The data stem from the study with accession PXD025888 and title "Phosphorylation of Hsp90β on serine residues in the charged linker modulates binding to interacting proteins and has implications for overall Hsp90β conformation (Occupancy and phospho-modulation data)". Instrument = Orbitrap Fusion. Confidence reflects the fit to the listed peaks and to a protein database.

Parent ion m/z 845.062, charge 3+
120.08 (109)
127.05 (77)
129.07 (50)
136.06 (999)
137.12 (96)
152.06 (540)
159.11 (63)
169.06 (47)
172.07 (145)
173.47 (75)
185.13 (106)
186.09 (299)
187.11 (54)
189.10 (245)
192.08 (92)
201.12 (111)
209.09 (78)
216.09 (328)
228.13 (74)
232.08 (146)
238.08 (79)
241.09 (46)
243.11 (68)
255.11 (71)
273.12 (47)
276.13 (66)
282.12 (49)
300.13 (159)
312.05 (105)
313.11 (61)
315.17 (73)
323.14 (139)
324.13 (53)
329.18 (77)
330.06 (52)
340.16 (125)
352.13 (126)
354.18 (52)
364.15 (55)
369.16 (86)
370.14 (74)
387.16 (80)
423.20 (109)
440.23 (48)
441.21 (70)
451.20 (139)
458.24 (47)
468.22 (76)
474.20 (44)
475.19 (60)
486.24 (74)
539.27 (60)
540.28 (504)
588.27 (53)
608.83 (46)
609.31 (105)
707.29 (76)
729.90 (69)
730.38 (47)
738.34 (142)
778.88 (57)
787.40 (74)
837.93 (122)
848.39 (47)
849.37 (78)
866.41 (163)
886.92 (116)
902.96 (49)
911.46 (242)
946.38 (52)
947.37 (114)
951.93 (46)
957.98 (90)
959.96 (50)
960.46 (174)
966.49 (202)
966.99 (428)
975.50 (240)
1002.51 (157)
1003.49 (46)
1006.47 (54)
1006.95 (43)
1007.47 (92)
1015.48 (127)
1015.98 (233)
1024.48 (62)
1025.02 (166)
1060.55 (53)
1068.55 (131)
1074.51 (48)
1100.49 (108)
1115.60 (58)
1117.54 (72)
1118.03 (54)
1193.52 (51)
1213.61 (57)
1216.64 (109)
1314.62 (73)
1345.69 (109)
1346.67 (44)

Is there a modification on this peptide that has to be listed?
Yes, record a heavy SILAC label on K15, phosphorylation on S18 and a heavy SILAC label on R23.

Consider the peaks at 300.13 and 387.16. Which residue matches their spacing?
The peaks are 87.03 apart, matching serine (S) with residue mass 87.03.

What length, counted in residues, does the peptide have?
Peptide length = 23 residues.

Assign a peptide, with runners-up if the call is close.
GGGQSVQFTDIETLK(+8)QES(ph)PNGSR(+10) [99%]

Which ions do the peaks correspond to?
{"Imm-F": 120.08, "internal SV-CO": 159.11, "b3": 172.07, "y1": 185.13, "internal GQ": 186.09, "internal SV": 187.11, "internal VQ": 228.13, "internal GGQ": 243.11, "internal GQS-H2O": 255.11, "internal GQS": 273.12, "internal QF": 276.13, "b4-H2O": 282.12, "b4": 300.13, "internal QSV": 315.17, "y3": 329.18, "internal FTD": 364.15, "b5-H2O": 369.16, "b5-NH3": 370.14, "b5": 387.16, "a6": 458.24, "b6-H2O": 468.22, "b6": 486.24, "y5": 540.28, "y11-H3PO4++": 608.83, "y6-H3PO4": 609.31, "y6": 707.29, "y13-H3PO4++": 729.90, "y13-H3PO4++ 13C": 730.38, "y7-H3PO4": 738.34, "y13++": 778.88, "y14-H3PO4++": 787.40, "y15-H3PO4++": 837.93, "y8-H3PO4": 866.41, "y15++": 886.92, "y16-H3PO4++": 911.46, "y8-H2O": 946.38, "y8-NH3": 947.37, "y16-NH3++": 951.93, "y16++": 960.46, "y17-H3PO4++": 975.50, "y9-H3PO4": 1002.51, "y17-H2O++": 1015.48, "y17-NH3++": 1015.98, "y17++": 1024.48, "y18-H3PO4++": 1025.02, "y19-H3PO4++": 1068.55, "y9": 1100.49, "y10-H3PO4": 1115.60, "y19++": 1117.54, "y19++ 13C": 1118.03, "y11-H3PO4": 1216.64, "y11": 1314.62, "y12-H3PO4": 1345.69, "y12-H3PO4 13C": 1346.67}

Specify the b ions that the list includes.
b3, b4, b5 and b6.

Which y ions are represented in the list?
y1, y3, y5, y6, y9, y11, y13, y15, y16, y17 and y19.